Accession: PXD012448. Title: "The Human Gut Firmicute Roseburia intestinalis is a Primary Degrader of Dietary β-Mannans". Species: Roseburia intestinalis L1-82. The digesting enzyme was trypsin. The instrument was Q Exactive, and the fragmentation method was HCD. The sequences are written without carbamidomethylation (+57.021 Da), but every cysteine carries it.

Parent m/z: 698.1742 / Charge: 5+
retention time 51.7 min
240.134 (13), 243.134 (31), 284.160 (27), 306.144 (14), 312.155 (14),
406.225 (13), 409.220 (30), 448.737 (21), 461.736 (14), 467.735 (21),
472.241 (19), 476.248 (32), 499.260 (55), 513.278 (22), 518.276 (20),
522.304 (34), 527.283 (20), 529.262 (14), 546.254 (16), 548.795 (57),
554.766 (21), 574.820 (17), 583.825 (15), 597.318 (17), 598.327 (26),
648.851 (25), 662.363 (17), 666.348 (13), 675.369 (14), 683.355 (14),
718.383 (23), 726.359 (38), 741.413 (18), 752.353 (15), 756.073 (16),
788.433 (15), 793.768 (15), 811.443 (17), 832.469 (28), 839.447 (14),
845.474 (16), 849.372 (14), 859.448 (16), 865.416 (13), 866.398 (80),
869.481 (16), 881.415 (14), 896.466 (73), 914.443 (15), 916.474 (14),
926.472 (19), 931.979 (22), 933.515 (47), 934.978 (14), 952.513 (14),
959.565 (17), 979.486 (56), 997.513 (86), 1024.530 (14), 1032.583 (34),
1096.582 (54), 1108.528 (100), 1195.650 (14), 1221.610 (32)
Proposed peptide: GTLHLN(deam)DNLEILGVKEDVQTTVVTGIEM(ox)FRK (probable); GTLHLNDN(deam)LEILGVKEDVQTTVVTGIEM(ox)FRK (unlikely)
These differ only in where the modification sits.
Modified residues: deamidation on N6 and oxidation on M28 | Error: +7.7 ppm | Intensity explained: 70% | Bonds covered: 19 of 30
Fragment assignments under the best match:
240.134 (13) [none], 243.134 (31) [LE internal], 284.160 (27) [none], 306.144 (14) [none], 312.155 (14) [none],
406.225 (13) [none], 409.220 (30) [b4], 448.737 (21) [y7(2+)], 461.736 (14) [none], 467.735 (21) [none],
472.241 (19) [VKED internal], 476.248 (32) [none], 499.260 (55) [y8(2+)], 513.278 (22) [none], 518.276 (20) [none],
522.304 (34) [b5], 527.283 (20) [none], 529.262 (14) [none], 546.254 (16) [b10-NH3(2+)], 548.795 (57) [y9(2+)],
554.766 (21) [b10(2+)], 574.820 (17) [none], 583.825 (15) [none], 597.318 (17) [y4], 598.327 (26) [y10(2+)],
648.851 (25) [y11(2+)], 662.363 (17) [y5-CH4SO], 666.348 (13) [y17(3+)], 675.369 (14) [none], 683.355 (14) [none],
718.383 (23) [y19(3+)], 726.359 (38) [y5], 741.413 (18) [none], 752.353 (15) [b7], 756.073 (16) [y20(3+)],
788.433 (15) [none], 793.768 (15) [y21(3+)], 811.443 (17) [none], 832.469 (28) [y7-CH4SO], 839.447 (14) [y6],
845.474 (16) [none], 849.372 (14) [b8-NH3], 859.448 (16) [none], 865.416 (13) [none], 866.398 (80) [b8],
869.481 (16) [none], 881.415 (14) [none], 896.466 (73) [y7], 914.443 (15) [none], 916.474 (14) [none],
926.472 (19) [none], 931.979 (22) [b17(2+)], 933.515 (47) [y8-CH4SO], 934.978 (14) [y16(2+)], 952.513 (14) [none],
959.565 (17) [none], 979.486 (56) [b9], 997.513 (86) [y8], 1024.530 (14) [none], 1032.583 (34) [y9-CH4SO],
1096.582 (54) [y9], 1108.528 (100) [b10], 1195.650 (14) [y10], 1221.610 (32) [b11]